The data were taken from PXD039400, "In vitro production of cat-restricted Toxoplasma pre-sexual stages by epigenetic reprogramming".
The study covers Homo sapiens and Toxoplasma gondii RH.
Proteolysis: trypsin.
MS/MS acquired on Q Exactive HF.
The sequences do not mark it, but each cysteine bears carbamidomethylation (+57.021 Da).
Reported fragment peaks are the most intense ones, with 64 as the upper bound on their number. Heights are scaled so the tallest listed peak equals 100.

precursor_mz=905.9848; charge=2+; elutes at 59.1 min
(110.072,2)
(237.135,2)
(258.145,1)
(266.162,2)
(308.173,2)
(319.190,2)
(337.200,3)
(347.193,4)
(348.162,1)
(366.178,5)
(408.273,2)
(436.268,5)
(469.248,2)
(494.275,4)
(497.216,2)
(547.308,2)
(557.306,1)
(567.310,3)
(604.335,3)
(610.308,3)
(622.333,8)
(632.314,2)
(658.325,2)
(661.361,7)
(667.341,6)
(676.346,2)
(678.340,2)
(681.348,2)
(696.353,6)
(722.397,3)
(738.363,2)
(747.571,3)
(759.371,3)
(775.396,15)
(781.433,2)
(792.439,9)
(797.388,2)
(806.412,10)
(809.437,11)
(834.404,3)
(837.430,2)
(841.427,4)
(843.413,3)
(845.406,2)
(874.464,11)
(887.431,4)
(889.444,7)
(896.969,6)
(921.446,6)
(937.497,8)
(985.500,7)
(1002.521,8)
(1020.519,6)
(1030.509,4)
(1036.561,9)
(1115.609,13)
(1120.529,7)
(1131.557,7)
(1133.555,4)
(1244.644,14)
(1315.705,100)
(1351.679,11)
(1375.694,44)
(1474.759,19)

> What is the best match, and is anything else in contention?
KAHVMEIQVNGGSIAEK
Probability: 99%
Alternatives: n/a

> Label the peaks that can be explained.
110.07 -> immonium H, 237.14 -> int HV, 258.15 -> y2-H2O, 308.17 -> int AHV, 319.19 -> b3-H2O, 337.20 -> b3, 347.19 -> y3, 408.27 -> a4, 436.27 -> b4, 469.25 -> b8++, 497.22 -> int HVME, 547.31 -> y5, 567.31 -> b5, 604.34 -> y6, 661.36 -> y7, 667.34 -> b13-H2O++, 676.35 -> b13++, 678.34 -> b6-H2O, 696.35 -> b6, 775.40 -> y8, 806.41 -> y15++, 809.44 -> b7, 874.46 -> y9, 896.97 -> precursor-H2O++, 937.50 -> b8, 985.50 -> y10-NH3, 1002.52 -> y10, 1036.56 -> b9, 1115.61 -> y11, 1244.64 -> y12, 1351.68 -> b13, 1375.69 -> y13, 1474.76 -> y14

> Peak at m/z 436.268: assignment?
The ion b4 gives the peak at m/z 436.268; it corresponds to the first 4 residues (KAHV), charge 1+.

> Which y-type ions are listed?
y3, y5, y6, y7, y8, y9, y10, y11, y12, y13, y14 and y15.